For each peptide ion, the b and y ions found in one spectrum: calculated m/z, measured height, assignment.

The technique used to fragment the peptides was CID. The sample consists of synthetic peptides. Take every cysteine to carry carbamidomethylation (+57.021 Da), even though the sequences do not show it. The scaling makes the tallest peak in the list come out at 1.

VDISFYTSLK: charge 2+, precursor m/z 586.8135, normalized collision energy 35
215.103[0.16] = b2
260.197[0.02] = y2
306.174[0.01] = y5^2+
328.187[0.13] = b3
347.229[0.10] = y3
415.219[0.11] = b4
423.224[0.01] = y7^2+
448.277[0.16] = y4
479.766[0.30] = y8^2+
537.279[0.02] = y9^2+
562.287[0.11] = b5
611.340[0.37] = y5
725.350[0.06] = b6
758.408[0.51] = y6
826.398[0.04] = b7
845.440[1.00] = y7
913.430[0.01] = b8
958.524[0.66] = y8
1026.514[0.03] = b9
1073.551[0.11] = y9

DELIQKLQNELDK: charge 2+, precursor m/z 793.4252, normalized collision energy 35
245.077[0.24] = b2
262.140[0.12] = y2
358.161[0.54] = b3
364.203[0.04] = b6^2+
375.224[0.21] = y3
430.230[0.07] = y7^2+
471.245[0.16] = b4
494.277[0.04] = y8^2+
504.266[0.15] = y4
558.306[0.07] = y9^2+
599.304[0.10] = b5
606.317[0.09] = b10^2+
614.848[0.27] = y10^2+
618.309[0.39] = y5
662.859[0.29] = b11^2+
671.390[0.80] = y11^2+
720.372[0.17] = b12^2+
727.398[0.26] = b6
735.912[1.00] = y12^2+
746.368[0.30] = y6
840.483[0.34] = b7
859.452[0.73] = y7
968.541[0.30] = b8
987.547[0.61] = y8
1082.584[0.22] = b9
1115.605[0.65] = y9
1211.627[0.26] = b10
1228.690[0.27] = y10
1324.711[0.16] = b11
1341.774[0.03] = y11
1439.738[0.32] = b12
1470.816[0.01] = y12

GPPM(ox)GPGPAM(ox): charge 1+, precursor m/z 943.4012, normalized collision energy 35
334.143[0.06] = y3
391.165[0.04] = y4
399.170[0.02] = b4
456.191[0.04] = b5
488.217[0.57] = y5
545.239[0.67] = y6
553.244[0.02] = b6
610.265[0.19] = b7
692.274[0.05] = y7
707.318[0.12] = b8
778.355[1.00] = b9
789.327[0.74] = y8
886.380[0.06] = y9

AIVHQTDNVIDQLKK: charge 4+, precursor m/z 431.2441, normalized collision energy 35
130.102[0.02] = y3^3+
138.108[0.01] = y2^2+
147.113[0.04] = y1
185.128[1.00] = b2
211.131[0.02] = y5^3+
211.132[0.02] = b4^2+
258.679[0.07] = y4^2+
275.161[0.02] = b5^2+
275.208[0.02] = y2
281.848[0.01] = y7^3+
284.197[0.04] = b3
316.192[0.05] = y5^2+
319.862[0.03] = y8^3+
358.205[0.01] = y9^3+
372.734[0.57] = y6^2+
383.198[0.27] = b7^2+
388.292[0.04] = y3
391.887[0.03] = y10^3+
421.256[0.06] = b4
422.269[0.39] = y7^2+
440.220[0.09] = b8^2+
479.290[0.47] = y8^2+
489.754[0.17] = b9^2+
513.283[0.09] = y13^3+
516.350[0.07] = y4
525.954[0.03] = b14^3+
536.803[0.13] = y9^2+
546.296[0.06] = b10^2+
549.314[0.04] = b5
587.327[0.10] = y10^2+
603.809[0.02] = b11^2+
631.377[0.16] = y5
650.362[0.03] = b6
651.357[0.48] = y11^2+
667.839[0.01] = b12^2+
719.886[0.03] = y12^2+
724.381[0.01] = b13^2+
744.461[0.11] = y6
765.389[0.04] = b7
769.420[0.01] = y13^2+
788.428[0.01] = b14^2+
843.530[0.01] = y7
879.432[0.06] = b8
957.573[0.01] = y8
978.500[0.01] = b9
1072.600[0.01] = y9
1091.584[0.01] = b10
1334.670[0.01] = b12